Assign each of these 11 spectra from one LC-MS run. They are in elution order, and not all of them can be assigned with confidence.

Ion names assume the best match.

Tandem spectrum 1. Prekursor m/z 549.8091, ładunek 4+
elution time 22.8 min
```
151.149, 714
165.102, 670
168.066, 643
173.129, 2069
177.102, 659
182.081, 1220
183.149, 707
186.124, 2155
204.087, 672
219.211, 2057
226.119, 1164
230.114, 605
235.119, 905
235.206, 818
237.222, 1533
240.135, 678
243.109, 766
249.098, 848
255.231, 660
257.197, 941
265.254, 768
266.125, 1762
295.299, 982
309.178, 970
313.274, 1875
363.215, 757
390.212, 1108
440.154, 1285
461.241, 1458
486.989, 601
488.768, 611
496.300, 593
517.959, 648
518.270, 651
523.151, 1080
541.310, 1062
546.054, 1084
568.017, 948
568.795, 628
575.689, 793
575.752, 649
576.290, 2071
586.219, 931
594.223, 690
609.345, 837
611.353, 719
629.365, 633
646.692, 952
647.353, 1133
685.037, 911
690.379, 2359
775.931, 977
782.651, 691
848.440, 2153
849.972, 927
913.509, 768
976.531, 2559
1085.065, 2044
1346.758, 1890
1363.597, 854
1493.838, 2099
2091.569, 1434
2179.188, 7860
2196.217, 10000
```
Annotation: y3 at 390.212, y4 at 576.290, y7 at 848.440, y8 at 976.531, y8++ at 488.768, y12 at 1346.758, y13 at 1493.838, y14++ at 775.931, y16++ at 913.509, y16+++ at 609.345, b2-NH3 at 226.119, b3-H2O++ at 177.102, prec at 2196.217
Putative peptide: KNQKFGFGGKKKGSKWNTR
How sure: 0.90
Monoisotopic mass: 2195.2076 Da
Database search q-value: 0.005
Protein's organism: Homo sapiens

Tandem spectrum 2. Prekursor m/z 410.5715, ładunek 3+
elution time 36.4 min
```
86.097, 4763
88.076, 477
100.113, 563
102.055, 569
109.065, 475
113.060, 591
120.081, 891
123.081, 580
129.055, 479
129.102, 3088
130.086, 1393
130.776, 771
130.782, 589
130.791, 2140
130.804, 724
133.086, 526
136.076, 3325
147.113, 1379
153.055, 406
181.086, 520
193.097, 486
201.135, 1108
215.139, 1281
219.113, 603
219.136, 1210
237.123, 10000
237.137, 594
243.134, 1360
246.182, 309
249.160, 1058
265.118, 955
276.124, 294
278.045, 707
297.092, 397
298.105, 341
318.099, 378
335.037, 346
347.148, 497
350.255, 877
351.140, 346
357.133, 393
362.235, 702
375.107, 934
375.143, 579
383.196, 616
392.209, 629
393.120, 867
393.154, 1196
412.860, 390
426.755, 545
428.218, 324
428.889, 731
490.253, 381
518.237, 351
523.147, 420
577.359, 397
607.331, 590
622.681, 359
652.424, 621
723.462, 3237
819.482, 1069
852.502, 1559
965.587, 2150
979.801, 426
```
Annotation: y1 at 147.113, y2 at 246.182, y5 at 652.424, y6 at 723.462, y6++ at 362.235, y7 at 852.502, y7++ at 426.755, y8 at 965.587, b2 at 265.118, y1-H2O at 129.102, y1-NH3 at 130.086, a2 at 237.123, int. LE-CO at 215.139, int. LE at 243.134, L/I immonium at 86.097, E immonium at 102.055, Y immonium at 136.076
Putative peptide: TYLEAHRIVK
How sure: 0.99
Monoisotopic mass: 1228.6928 Da
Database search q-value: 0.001
Protein's organism: Homo sapiens

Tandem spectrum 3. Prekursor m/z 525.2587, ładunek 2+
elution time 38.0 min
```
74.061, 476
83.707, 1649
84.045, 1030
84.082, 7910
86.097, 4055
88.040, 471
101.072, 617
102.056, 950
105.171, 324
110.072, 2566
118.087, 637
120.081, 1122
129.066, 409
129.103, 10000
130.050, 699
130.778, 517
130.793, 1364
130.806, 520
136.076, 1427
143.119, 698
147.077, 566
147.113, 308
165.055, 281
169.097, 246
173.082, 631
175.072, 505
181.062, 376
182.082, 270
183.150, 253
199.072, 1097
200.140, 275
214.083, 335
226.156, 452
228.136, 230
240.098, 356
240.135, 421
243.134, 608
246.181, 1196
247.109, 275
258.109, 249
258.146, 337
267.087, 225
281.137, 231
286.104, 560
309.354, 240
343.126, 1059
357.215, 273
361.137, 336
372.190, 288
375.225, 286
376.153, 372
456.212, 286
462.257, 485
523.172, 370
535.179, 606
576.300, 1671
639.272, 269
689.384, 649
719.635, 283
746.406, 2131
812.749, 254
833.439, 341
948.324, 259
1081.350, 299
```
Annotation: y1 at 118.087, y2 at 246.181, y3 at 375.225, y4 at 462.257, y5 at 576.300, y6 at 689.384, y7 at 746.406, y8 at 833.439, b1 at 130.050, b4 at 361.137, y3-H2O at 357.215, b2-H2O at 199.072, b3-H2O at 286.104, b4-H2O at 343.126, b5-H2O at 456.212, a1 at 102.056, int. SGL-H2O at 240.135, int. SGL at 258.146, int. SGLN at 372.190, E-H2O immonium at 84.045, K-NH3 immonium at 84.082, L/I immonium at 86.097
Putative peptide: [+42.0106]-SSSGLNSEKV
How sure: 0.99
Monoisotopic mass: 1048.5037 Da
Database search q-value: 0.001
Protein's organism: Homo sapiens

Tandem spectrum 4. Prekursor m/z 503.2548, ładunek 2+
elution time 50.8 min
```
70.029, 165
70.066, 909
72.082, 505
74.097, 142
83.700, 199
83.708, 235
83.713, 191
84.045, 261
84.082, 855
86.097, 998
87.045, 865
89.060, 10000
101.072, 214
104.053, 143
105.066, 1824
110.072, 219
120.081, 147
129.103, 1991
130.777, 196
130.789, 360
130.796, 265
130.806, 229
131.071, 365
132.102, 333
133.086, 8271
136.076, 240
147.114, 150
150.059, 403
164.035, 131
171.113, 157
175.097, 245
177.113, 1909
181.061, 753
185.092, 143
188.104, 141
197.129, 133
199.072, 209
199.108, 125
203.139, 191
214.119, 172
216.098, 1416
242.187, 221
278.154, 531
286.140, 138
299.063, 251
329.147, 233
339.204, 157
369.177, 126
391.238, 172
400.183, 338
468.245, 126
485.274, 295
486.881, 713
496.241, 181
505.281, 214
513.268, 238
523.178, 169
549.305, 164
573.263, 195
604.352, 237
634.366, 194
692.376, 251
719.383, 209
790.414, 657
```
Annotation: y1 at 150.059, y2 at 278.154, y3 at 391.238, y4 at 505.281, y5 at 604.352, y6 at 719.383, y7 at 790.414, b2 at 216.098, b2-NH3 at 199.072, a2 at 188.104, V immonium at 72.082, Q-NH3 immonium at 84.045, K-NH3 immonium at 84.082, L/I immonium at 86.097, Q immonium at 101.072, M immonium at 104.053
Putative peptide: SQADVNLKM
How sure: 0.90
Monoisotopic mass: 1004.4961 Da
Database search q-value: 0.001
Protein's organism: Homo sapiens

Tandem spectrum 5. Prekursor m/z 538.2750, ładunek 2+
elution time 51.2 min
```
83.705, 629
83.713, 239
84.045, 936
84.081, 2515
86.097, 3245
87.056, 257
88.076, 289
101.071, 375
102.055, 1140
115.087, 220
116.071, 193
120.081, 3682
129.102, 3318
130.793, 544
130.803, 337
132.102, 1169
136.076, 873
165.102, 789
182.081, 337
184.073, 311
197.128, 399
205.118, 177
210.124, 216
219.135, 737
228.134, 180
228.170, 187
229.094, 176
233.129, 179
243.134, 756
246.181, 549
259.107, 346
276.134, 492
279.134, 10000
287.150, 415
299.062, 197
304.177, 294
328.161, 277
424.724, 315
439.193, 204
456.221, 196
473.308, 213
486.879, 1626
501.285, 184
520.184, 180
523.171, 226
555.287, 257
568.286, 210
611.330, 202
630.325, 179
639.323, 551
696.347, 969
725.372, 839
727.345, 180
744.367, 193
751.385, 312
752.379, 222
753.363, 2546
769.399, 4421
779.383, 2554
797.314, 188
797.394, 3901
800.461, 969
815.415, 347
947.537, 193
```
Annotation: y1 at 132.102, b4 at 501.285, b5 at 630.325, b6 at 744.367, b7 at 815.415, y2-H2O at 243.134, b6-NH3 at 727.345, b7-H2O at 797.394, E-H2O immonium at 84.045, K-NH3 immonium at 84.081, L/I immonium at 86.097, N immonium at 87.056, Q immonium at 101.071, E immonium at 102.055
Putative peptide: KQIMENAEI
How sure: 0.98
Monoisotopic mass: 1074.5379 Da
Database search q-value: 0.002

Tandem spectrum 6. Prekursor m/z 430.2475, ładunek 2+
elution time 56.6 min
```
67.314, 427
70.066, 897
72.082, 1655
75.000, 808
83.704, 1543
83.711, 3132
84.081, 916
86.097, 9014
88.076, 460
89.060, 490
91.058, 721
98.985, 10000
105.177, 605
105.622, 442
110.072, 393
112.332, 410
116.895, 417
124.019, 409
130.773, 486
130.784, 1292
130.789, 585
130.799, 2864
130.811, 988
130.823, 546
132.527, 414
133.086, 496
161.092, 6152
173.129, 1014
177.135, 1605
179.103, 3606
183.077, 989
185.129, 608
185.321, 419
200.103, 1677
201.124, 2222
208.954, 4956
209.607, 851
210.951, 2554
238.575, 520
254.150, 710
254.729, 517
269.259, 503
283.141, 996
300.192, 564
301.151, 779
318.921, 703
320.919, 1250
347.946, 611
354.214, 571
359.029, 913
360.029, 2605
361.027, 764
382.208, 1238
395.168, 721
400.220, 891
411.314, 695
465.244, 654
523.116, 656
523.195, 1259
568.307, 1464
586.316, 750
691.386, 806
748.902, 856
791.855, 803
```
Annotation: y2 at 161.092, b2 at 200.103, b3 at 301.151, b4 at 400.220, b6 at 586.316, b2-NH3 at 183.077, b3-H2O at 283.141, b4-H2O at 382.208, b6-H2O at 568.307, int. TVV at 300.192, V immonium at 72.082, L/I immonium at 86.097
Putative peptide: AQTVVSLAA
How sure: 0.99
Monoisotopic mass: 858.4811 Da
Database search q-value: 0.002
Protein's organism: Homo sapiens

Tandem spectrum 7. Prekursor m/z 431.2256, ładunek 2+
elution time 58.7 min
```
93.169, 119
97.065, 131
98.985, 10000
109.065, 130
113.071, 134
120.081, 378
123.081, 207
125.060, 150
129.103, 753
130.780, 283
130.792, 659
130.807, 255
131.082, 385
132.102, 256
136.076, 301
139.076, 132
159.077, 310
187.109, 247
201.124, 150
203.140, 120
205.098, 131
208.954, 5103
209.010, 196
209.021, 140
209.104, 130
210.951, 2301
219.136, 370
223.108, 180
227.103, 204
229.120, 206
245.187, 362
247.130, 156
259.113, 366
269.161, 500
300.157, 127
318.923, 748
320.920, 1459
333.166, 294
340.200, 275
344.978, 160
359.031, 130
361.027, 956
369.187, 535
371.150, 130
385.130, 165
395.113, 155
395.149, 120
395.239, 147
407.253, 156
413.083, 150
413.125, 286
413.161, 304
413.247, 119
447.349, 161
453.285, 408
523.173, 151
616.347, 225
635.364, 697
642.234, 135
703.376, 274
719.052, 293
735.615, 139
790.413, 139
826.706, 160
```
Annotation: y1 at 132.102, y2 at 269.161, y3 at 340.200, y4 at 453.285, y5 at 616.347, y6 at 703.376, y7 at 790.413, b2 at 159.077, a2 at 131.082, Y immonium at 136.076
Putative peptide: ASSYIAHL
How sure: 0.90
Monoisotopic mass: 860.4392 Da
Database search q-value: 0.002

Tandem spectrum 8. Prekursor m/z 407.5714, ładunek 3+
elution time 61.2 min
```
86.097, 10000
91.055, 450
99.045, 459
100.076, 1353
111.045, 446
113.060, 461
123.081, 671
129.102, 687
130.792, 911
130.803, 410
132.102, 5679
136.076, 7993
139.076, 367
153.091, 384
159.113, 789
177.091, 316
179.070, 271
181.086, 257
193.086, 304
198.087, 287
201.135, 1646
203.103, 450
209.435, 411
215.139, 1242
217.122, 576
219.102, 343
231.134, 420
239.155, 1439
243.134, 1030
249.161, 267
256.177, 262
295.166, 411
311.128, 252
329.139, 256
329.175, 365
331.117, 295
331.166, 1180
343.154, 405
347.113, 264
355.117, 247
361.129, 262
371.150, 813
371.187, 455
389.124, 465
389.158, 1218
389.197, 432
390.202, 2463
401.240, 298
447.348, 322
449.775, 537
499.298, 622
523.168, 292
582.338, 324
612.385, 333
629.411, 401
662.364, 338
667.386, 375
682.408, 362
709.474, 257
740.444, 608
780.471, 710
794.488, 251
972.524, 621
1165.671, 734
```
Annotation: y1 at 132.102, y2 at 295.166, b2 at 256.177, b4 at 499.298, b5 at 612.385, b6 at 740.444, L/I immonium at 86.097, Y immonium at 136.076
Putative peptide: RVKDIQSVYL
How sure: 0.99
Monoisotopic mass: 1219.6925 Da
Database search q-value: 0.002
Protein's organism: Homo sapiens

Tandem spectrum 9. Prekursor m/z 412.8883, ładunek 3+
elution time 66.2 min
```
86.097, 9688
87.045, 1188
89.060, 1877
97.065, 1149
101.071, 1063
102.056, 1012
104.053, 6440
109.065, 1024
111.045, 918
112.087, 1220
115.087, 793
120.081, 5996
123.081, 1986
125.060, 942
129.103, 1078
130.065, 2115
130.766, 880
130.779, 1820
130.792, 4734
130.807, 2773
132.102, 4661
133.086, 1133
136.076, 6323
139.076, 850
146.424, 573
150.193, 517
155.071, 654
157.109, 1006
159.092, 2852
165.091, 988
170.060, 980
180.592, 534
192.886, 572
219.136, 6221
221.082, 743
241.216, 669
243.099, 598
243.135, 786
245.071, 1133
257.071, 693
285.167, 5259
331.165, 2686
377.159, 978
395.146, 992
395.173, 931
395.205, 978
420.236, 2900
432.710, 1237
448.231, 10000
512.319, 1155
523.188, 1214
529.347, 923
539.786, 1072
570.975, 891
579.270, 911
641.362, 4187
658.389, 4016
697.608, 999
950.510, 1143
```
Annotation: y1 at 132.102, y4 at 529.347, y5 at 658.389, b2 at 285.167, b3 at 448.231, b4 at 579.270, b6++ at 432.710, y2-NH3 at 243.135, y4-NH3 at 512.319, y5-NH3 at 641.362, a3 at 420.236, L/I immonium at 86.097, Q immonium at 101.071, E immonium at 102.056, M immonium at 104.053, R-NH3 immonium at 112.087, Y immonium at 136.076
Putative peptide: RQYMERLQL
How sure: 0.99
Monoisotopic mass: 1235.6445 Da
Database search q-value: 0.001
Protein's organism: Homo sapiens

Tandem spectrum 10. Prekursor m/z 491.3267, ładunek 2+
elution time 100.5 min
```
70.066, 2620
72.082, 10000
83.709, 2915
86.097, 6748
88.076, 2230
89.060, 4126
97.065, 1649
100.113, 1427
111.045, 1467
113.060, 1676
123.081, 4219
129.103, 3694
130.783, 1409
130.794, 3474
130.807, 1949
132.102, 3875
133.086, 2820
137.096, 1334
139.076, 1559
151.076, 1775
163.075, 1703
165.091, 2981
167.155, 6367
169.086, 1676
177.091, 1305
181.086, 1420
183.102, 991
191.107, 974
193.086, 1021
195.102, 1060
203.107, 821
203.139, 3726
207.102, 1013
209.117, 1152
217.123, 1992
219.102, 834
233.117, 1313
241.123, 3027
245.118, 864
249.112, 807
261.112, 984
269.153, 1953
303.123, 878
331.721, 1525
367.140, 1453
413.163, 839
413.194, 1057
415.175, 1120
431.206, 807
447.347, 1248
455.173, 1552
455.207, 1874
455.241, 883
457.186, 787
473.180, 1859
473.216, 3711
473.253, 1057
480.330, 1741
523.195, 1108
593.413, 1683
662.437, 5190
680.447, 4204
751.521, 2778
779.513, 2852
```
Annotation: y1 at 132.102, y2 at 203.139, b4 at 480.330, b5 at 593.413, b6 at 680.447, b7 at 779.513, b6-H2O at 662.437, b6-H2O++ at 331.721, a7 at 751.521, P immonium at 70.066, V immonium at 72.082, L/I immonium at 86.097
Putative peptide: RLPLISVAL
How sure: 0.99
Monoisotopic mass: 980.6383 Da
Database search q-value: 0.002
Protein's organism: Homo sapiens

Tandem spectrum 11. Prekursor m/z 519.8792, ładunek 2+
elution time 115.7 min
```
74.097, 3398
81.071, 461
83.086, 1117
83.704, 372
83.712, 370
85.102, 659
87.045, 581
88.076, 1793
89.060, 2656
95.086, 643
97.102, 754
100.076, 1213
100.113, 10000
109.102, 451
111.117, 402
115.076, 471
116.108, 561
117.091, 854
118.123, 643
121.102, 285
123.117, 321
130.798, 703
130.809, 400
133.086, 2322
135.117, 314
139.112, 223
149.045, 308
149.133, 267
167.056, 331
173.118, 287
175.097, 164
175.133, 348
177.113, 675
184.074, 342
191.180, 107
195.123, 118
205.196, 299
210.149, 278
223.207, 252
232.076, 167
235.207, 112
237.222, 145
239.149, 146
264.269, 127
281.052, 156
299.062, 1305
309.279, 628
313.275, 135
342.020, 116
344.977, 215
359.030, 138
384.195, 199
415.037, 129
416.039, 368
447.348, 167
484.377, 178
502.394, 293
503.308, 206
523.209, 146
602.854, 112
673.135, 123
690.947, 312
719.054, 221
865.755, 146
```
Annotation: b2-NH3 at 239.149
Putative peptide: VRVLKVVKV-[-0.9840]
How sure: 0.60

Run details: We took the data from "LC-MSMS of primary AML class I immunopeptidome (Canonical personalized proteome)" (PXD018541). The analysed material came from Homo sapiens. Sample details: material: leukemic blasts; clinical group: acute myeloid leukemia; extract: MHC class I peptides. No protease digestion was performed before the peptides were measured. Instrument used: Q Exactive HF.